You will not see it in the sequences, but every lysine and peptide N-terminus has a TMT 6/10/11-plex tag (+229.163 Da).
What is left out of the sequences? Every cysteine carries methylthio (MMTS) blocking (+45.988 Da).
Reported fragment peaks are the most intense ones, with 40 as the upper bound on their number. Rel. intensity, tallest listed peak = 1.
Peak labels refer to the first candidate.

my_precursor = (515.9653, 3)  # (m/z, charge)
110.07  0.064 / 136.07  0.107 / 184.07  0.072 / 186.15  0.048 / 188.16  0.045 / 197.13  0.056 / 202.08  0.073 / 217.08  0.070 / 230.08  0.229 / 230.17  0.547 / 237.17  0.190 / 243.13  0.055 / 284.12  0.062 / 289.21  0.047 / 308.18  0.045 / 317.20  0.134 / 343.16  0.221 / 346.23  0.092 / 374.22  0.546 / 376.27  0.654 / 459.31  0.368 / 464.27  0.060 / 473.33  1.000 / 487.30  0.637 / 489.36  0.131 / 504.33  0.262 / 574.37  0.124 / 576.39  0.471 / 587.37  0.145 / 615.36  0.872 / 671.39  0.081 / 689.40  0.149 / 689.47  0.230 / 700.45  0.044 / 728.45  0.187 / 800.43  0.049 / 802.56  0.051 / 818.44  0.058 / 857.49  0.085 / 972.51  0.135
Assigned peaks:
  376.27 y1 +K
  473.33 y2 +P
  237.17 y2²⁺
  574.37 y3 +T
  689.40 y4 +D
  818.44 y5 +E
  317.20 b1 +S
  374.22 b2 +G
  487.30 b3 +L
  615.36 b4 +Q
  728.45 b5 +L
  857.49 b6 +E
  972.51 b7 +D
  671.39 y4-H2O
  800.43 y5-H2O
  289.21 a1
  346.23 a2
  459.31 a3
  587.37 a4
  700.45 a5
  217.08 int DT
  243.13 int LE
  230.17 cleaved tag
Shortlist:
1. SGLQLEDTPK: 99%
Mods: only the fixed ones | Molecular formula: C62[13C]8H118N14[15N]2O22 | Theoretical neutral mass: 1544.8816 Da | Error: -4.8 ppm | Cleavages seen: 9 of 9 | Source protein: 5-oxoprolinase (Oplah, P97608) | Protein positions: 642-651 | Measured neutral mass: 1544.874 Da

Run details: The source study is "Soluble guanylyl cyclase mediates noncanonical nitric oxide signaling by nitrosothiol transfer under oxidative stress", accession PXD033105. Species in the dataset: Mus musculus and Rattus norvegicus. Proteins were proteolysed with trypsin. Data were collected on Q Exactive HF.